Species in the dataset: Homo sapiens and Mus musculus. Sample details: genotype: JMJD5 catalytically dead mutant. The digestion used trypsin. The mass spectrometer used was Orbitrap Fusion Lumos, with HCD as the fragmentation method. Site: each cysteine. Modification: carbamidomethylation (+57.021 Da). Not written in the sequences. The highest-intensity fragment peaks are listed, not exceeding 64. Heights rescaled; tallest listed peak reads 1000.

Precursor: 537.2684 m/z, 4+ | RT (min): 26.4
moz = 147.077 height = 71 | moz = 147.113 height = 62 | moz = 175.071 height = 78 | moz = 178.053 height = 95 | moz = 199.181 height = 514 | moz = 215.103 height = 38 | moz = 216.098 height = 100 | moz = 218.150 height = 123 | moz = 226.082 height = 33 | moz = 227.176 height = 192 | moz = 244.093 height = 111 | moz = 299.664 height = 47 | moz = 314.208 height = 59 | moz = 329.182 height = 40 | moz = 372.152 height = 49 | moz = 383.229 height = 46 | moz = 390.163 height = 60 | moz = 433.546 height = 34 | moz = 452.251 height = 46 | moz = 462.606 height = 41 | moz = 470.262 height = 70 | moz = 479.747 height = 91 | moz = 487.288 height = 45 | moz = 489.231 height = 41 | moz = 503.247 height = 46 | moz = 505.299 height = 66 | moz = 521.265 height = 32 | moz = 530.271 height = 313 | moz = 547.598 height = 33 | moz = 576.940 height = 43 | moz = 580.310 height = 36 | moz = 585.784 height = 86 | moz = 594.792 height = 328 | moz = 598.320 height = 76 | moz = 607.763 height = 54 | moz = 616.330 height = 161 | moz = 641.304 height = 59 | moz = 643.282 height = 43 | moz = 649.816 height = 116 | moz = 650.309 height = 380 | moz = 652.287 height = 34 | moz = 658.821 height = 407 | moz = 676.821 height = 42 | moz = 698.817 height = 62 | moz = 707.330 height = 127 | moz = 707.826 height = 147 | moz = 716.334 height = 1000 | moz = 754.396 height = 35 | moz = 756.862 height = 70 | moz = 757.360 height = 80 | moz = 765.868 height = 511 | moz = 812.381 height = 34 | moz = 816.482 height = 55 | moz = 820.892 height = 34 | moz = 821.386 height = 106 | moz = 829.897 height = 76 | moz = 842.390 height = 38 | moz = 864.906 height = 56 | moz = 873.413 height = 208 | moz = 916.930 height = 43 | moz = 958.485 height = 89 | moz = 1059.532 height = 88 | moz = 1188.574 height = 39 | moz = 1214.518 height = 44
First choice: LISSSQVDQETGFNRHEAK (prob. 99%)
Modifications: none | Elemental formula: C90H144N28O33 | Theoretical neutral mass: 2145.0451 Da | Intensity explained: 85% | Bonds covered: 13 of 18 | Organism: Homo sapiens | Neutral mass: 2145.044 Da | Order not fixed by the main ion series: G12-F13, N14-E17
Matched peaks:
147.077,int(SS-CO)
147.113,y1
175.071,int(SS)
199.181,a2
215.103,int(VD)
216.098,int(SQ)
218.150,y2
227.176,b2
244.093,int(DQ)
314.208,b3
329.182,y3-H2O
383.229,b4-H2O
390.163,int(SSSQ)
470.262,b5-H2O
479.747,y8^2+
521.265,y9-H2O^2+
530.271,y9^2+
585.784,y10-H2O^2+
594.792,y10^2+
598.320,b6-H2O
616.330,b6
649.816,y11-H2O^2+
650.309,y11-NH3^2+
658.821,y11^2+
707.330,y12-H2O^2+
707.826,y12-NH3^2+
716.334,y12^2+
754.396,y6
756.862,y13-H2O^2+
757.360,y13-NH3^2+
765.868,y13^2+
820.892,y14-H2O^2+
821.386,y14-NH3^2+
829.897,y14^2+
864.906,y15-NH3^2+
873.413,y15^2+
916.930,y16^2+
958.485,b9
1059.532,y9
1188.574,b11